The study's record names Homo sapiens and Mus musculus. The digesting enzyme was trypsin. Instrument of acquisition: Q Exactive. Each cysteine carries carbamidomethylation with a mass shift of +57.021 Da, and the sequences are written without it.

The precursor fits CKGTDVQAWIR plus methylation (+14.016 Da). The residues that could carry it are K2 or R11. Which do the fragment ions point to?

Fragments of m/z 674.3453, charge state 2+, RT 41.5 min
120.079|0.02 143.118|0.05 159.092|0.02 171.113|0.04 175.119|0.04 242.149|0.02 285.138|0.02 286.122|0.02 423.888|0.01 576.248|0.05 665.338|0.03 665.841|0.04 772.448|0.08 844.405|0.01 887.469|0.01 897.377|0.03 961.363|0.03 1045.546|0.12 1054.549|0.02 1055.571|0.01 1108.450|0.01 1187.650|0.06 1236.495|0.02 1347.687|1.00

K2 fits b5 at 576.248, y6 at 772.448 and y9 at 1045.546; the alternative, R11, fails to. The peptide is CK(+14.02)GTDVQAWIR; the site is K2.

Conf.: 0.90
Peaks accounted for: imm(W) 159.092, y1 175.119, b2-H2O 285.138, b2-NH3 286.122, b5 576.248, parent-H2O^2 665.338, parent-NH3^2 665.841, y6 772.448, y7 887.469, y9 1045.546, y10 1187.650, parent 1347.687